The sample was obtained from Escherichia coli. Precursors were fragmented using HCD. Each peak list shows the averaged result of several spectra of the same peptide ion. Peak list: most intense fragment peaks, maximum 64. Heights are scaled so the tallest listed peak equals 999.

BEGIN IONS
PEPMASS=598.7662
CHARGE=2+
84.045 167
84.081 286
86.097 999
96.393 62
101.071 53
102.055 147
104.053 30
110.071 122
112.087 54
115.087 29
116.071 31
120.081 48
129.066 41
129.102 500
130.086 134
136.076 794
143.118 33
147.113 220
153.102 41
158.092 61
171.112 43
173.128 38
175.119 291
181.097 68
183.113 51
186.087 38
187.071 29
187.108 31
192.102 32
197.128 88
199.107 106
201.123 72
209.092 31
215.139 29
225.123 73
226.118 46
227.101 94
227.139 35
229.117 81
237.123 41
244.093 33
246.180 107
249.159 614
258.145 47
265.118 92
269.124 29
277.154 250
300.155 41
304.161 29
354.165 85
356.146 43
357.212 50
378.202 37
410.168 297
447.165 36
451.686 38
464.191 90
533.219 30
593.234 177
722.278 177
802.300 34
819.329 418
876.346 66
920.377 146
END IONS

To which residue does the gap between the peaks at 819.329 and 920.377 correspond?
With a residue mass of 101.048, threonine (T) matches the gap of 101.048.

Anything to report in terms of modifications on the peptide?
Yes; carbamidomethylation on C7.

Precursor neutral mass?
It comes to 1195.518 Da, via (m/z − 1.00728) × 2.

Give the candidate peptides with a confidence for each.
  IYTPEEC[Carbamidomethyl]ER [99%]

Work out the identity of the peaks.
m/z 175.119: y1
m/z 304.161: y2
m/z 464.191: y3
m/z 593.234: y4
m/z 722.278: y5
m/z 819.329: y6
m/z 410.168: y6^2+
m/z 920.377: y7
m/z 277.154: b2
m/z 378.202: b3
m/z 158.092: y1-NH3
m/z 447.165: y3-NH3
m/z 802.300: y6-NH3
m/z 451.686: y7-H2O^2+
m/z 533.219: y8-H2O^2+
m/z 249.159: a2
m/z 171.112: int. TP-CO
m/z 181.097: int. TP-H2O
m/z 199.107: int. TP
m/z 209.092: int. PE-H2O
m/z 227.101: int. PE
m/z 237.123: int. YT-CO
m/z 265.118: int. YT
m/z 356.146: int. PEE
m/z 84.045: imm. E-H2O
m/z 86.097: imm. L/I
m/z 102.055: imm. E
m/z 112.087: imm. R-NH3
m/z 136.076: imm. Y

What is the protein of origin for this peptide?
Protein Smg (smg, P0A828), residues 72 to 80.